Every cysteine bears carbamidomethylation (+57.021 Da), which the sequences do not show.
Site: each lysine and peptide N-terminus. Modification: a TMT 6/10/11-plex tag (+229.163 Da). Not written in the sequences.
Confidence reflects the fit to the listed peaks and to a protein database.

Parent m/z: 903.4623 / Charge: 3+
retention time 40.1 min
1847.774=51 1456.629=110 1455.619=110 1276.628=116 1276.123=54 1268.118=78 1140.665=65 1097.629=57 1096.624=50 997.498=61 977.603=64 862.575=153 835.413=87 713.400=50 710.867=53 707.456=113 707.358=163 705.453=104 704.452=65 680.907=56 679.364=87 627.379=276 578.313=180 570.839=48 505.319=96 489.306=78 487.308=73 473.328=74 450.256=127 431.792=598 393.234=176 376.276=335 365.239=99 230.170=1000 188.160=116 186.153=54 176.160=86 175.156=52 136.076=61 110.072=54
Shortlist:
  YGQEQW[Trp->Kynurenin]EEGDLYDKEK, 0.85
Calculated mass: 2707.3586 Da; Intensity explained: 76%; Bond coverage: 12 of 15; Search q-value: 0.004; Organism: Mus musculus; Neutral mass: 2707.365 Da
Peak identities: 376.276 -> y1; 505.319 -> y2; 862.575 -> y3; 431.792 -> y3(2+); 977.603 -> y4; 489.306 -> y4(2+); 1140.665 -> y5; 570.839 -> y5(2+); 627.379 -> y6(2+); 713.400 -> y8(2+); 393.234 -> b1; 450.256 -> b2; 578.313 -> b3; 707.358 -> b4; 835.413 -> b5; 1455.619 -> b10; 487.308 -> y2-H2O; 365.239 -> a1; 679.364 -> a4; 136.076 -> imm. Y; 230.170 -> tag ion; 1456.629 -> b10+i

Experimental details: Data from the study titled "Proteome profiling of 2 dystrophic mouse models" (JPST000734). Organism(s): Mus musculus. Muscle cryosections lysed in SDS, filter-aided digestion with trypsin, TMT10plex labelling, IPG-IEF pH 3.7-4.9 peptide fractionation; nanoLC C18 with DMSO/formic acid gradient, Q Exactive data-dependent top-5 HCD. Experimental condition: strain: C57BL/6 background; material: tibialis anterior muscle; health: mixed: healthy and Duchenne muscular dystrophy models; time: 16 weeks of age; multiplexed genotypes: wild type, mdx, mdx52 (3 mice each); fraction: IEF fraction 28. Protein digestion was performed with trypsin. For these measurements the instrument was Q Exactive and fragmentation was done by HCD.